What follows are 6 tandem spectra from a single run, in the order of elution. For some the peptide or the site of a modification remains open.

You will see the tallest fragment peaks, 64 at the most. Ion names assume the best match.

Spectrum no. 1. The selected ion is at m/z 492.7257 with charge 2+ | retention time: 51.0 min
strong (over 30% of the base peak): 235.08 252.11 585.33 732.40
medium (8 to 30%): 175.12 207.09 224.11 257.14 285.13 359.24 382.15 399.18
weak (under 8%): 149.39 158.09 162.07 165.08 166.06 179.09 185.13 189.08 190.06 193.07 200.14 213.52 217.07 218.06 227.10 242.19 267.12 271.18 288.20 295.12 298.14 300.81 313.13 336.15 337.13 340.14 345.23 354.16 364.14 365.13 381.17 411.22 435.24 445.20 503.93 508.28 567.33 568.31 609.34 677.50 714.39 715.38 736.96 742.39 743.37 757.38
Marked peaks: 158.09 y1-17, 175.12 y1, 345.23 y3, 508.28 y4, 609.34 y5
Sequence: EDMTYAVR [tentative]
Apparently also in the isolation window: NHFPEALR (2+), giving 252.11 b2, 288.20 y2, 359.24 y3, 399.18 b3, 585.33 y5, 732.40 y6

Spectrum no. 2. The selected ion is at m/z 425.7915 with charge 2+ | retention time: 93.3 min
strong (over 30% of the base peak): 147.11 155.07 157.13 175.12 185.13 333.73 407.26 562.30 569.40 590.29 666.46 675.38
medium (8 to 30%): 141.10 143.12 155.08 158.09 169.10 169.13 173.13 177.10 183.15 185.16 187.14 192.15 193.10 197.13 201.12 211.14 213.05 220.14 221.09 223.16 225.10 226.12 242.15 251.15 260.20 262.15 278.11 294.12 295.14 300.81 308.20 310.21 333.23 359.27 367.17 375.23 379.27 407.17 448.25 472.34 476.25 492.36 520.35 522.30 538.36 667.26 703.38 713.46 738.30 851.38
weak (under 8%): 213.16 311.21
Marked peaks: 147.11 y1, 157.13 a2, 185.13 b2, 260.20 y2, 308.20 PPL internal, 310.21 PLV internal, 333.73 y6^2, 359.27 y3, 407.26 PPLV internal, 472.34 y4, 520.35 PPLVI internal, 569.40 y5, 666.46 y6
Sequence: LAPPLVIK [good]
Calculated mass: 849.5688 Da; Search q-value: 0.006; Source protein: Ornithine aminotransferase, mitochondrial (Oat, P04182); Protein positions: 414-421; Stretches of unproven order: L1-A2

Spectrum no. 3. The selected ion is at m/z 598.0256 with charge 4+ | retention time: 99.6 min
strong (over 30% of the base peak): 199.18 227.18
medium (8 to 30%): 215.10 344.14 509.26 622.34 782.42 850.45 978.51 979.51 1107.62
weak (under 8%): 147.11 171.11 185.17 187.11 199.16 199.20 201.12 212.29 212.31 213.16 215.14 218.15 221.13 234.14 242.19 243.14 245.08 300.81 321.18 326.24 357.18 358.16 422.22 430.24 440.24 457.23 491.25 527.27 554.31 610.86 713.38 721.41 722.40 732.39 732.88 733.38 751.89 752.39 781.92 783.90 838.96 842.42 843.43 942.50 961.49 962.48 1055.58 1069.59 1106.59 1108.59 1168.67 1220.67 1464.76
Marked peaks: no ion series assigned
Sequence: unassigned
Several fragments fit a peptide of similar m/z: IIVDELKQEVISTSSK (3+), giving 147.11 y1, 227.18 b2, 234.14 y2, 321.18 y3, 326.24 b3, 422.22 y4, 509.26 y5, 622.34 y6, 721.41 y7, 978.51 y9

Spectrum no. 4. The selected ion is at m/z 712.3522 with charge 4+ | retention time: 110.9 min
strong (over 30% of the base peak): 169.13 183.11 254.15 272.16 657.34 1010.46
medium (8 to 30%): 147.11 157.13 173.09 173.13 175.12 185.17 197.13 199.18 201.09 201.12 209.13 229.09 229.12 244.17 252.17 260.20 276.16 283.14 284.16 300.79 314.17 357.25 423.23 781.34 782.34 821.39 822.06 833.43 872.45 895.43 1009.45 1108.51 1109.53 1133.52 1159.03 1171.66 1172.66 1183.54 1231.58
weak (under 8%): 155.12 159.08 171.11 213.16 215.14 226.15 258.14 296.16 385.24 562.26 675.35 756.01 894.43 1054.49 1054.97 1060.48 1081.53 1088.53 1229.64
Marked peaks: no ion series assigned
Sequence: none found

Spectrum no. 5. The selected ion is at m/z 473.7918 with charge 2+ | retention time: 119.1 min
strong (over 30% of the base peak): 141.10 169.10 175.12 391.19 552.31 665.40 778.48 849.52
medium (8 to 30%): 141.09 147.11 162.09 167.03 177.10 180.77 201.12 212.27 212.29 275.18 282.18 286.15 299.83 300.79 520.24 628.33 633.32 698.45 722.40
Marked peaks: no ion series assigned
Sequence: no confident match

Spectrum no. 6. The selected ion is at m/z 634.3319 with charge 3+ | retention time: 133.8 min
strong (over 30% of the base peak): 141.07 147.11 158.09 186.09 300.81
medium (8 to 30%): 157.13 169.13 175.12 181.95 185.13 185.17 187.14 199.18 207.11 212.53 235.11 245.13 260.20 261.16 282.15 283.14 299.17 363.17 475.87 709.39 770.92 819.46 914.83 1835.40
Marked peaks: no ion series assigned
Sequence: unidentified

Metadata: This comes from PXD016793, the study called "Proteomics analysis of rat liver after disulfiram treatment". The biological source of the sample is Rattus norvegicus. The study asks how long-term dietary disulfiram changes the liver proteome in relation to its anti-obesity effects. Male Sprague-Dawley rats were fed standard diet alone or supplemented with a low or high dose of disulfiram for 12 weeks (8 per group). Livers were analysed by label-free proteomics. Recorded for this sample: strain: Sprague-Dawley; material: liver; treatment: disulfiram; dose: 100 mg/kg body weight; medium: standard diet; time: 12 weeks. Enzyme used for proteolysis: trypsin. Mass spectrometer: Q Exactive. Fragmentation method: HCD.